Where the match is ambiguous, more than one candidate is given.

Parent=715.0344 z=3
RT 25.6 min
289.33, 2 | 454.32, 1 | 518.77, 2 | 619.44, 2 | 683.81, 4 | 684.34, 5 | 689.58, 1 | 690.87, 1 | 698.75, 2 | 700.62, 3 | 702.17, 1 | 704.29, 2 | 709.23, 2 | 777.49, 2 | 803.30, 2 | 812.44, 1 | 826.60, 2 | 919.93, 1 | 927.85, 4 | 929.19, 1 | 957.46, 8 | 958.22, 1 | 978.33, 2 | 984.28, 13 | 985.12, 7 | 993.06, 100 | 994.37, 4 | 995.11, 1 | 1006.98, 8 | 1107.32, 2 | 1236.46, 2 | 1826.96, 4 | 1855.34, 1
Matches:
  [TMTpro]-GGQTESNEEGK[TMTpro]ENR: probable
Mods: a TMTpro tag on the N-terminus and a TMTpro tag on K11 | Monoisotopic mass: 2142.0798 Da | Error: +0.7 ppm | Share of listed intensity explained: 7% | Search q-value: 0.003 | Measured neutral mass: 2142.081 Da | Specificity: one end was not made by the enzyme | Residues the ladder does not order: G1-E5, S6-N7, G10-E12, N13-R14
Peak labels: 684.34 [y9 2+] | 927.85 [b12 2+] | 978.33 [b7] | 1236.46 [b9]

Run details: Organism: Mus musculus. Conditions of this sample: material: retina; mixed conditions: nine mouse strains at 4, 12 and 18 months, both sexes, plus pooled carrier channel. Protease for the digest: trypsin. Which instrument and fragmentation? Orbitrap Eclipse and CID. Fragment masses are of low resolution, good to about 0.5 m/z.